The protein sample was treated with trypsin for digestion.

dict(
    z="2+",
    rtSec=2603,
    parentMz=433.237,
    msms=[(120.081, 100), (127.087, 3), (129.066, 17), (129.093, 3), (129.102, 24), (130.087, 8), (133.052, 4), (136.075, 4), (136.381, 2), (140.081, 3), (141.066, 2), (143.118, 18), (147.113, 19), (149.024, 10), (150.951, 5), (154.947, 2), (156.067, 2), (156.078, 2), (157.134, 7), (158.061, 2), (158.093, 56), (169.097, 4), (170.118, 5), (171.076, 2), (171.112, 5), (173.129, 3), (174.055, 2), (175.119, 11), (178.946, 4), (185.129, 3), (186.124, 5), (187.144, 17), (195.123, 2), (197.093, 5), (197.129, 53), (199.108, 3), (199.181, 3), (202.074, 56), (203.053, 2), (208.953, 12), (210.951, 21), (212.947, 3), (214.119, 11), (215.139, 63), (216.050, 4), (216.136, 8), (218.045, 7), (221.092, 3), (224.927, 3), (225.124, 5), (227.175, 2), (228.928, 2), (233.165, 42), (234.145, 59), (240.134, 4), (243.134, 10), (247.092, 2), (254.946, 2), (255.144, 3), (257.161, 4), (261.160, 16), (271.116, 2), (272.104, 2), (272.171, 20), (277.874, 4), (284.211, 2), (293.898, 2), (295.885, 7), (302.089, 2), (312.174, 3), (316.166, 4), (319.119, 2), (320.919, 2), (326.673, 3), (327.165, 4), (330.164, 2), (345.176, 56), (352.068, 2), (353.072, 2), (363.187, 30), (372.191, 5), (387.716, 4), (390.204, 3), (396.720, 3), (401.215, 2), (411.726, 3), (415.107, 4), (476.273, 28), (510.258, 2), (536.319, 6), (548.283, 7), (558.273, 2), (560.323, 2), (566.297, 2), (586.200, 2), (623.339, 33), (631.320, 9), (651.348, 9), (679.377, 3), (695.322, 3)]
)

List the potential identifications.
EIFIESK
Assignment confidence: fairly high

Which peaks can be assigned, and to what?
147.113: y1, 234.145: y2, 363.187: y3, 476.273: y4, 623.339: y5, 312.174: y5++, 243.134: b2, 390.204: b3, 129.102: y1-H2O, 130.087: y1-NH3, 216.136: y2-H2O, 345.176: y3-H2O, 225.124: b2-H2O, 372.191: b3-H2O, 215.139: a2, 233.165: internal IF-CO, 261.160: internal IF, 330.164: internal IES, 120.081: F immonium

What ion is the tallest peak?
You are looking at F immonium at m/z 120.081, which corresponds to the immonium ion of phenylalanine.

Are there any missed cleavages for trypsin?
No, none.

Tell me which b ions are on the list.
b2 and b3.